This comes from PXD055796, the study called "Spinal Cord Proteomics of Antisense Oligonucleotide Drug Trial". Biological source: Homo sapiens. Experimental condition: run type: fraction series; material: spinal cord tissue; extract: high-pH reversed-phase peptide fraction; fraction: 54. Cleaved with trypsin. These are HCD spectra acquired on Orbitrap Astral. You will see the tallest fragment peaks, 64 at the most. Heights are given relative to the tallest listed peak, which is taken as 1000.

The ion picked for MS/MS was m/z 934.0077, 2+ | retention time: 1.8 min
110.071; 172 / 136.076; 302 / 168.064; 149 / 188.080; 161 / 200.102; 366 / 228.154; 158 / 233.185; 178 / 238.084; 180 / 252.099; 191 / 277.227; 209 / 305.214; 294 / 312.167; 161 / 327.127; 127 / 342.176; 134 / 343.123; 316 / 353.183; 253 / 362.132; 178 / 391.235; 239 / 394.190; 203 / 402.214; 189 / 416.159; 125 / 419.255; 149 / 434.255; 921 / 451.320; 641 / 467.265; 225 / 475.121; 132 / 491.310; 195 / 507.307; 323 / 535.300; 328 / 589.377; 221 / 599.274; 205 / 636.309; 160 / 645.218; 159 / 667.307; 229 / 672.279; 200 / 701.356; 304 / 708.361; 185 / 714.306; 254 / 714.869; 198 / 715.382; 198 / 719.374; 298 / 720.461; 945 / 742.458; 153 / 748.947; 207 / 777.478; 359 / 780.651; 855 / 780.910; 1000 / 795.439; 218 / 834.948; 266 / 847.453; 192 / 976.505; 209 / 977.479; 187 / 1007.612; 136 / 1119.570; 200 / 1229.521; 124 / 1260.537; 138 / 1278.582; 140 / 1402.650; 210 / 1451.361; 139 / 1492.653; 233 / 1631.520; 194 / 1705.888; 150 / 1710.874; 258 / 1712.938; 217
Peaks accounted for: 451.32 (y1 +K[TMTpro]), 720.46 (y4 +PTA), 777.48 (y5 +G), 434.26 (b1 +[TMTpro]-E), 535.30 (b2 +T), 847.45 (b5 +PSQ), 976.51 (b6 +E), 507.31 (a2), 305.21 (whole tag)
Peptide candidates:
  [TMTpro]-ETPSQENGPTAK[TMTpro] (confidence 0.99)
PTMs: a TMTpro tag on the N-terminus and a TMTpro tag on K12 | Elemental formula: C67[13C]14H133N17[15N]4O28 | Calculated mass: 1865.9980 Da | Precursor error: +1.5 ppm | Explained intensity: 25% | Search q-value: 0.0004 | Species: Homo sapiens | Precursor neutral mass: 1866.001 Da | Stretches of unproven order: P3-Q5, P9-A11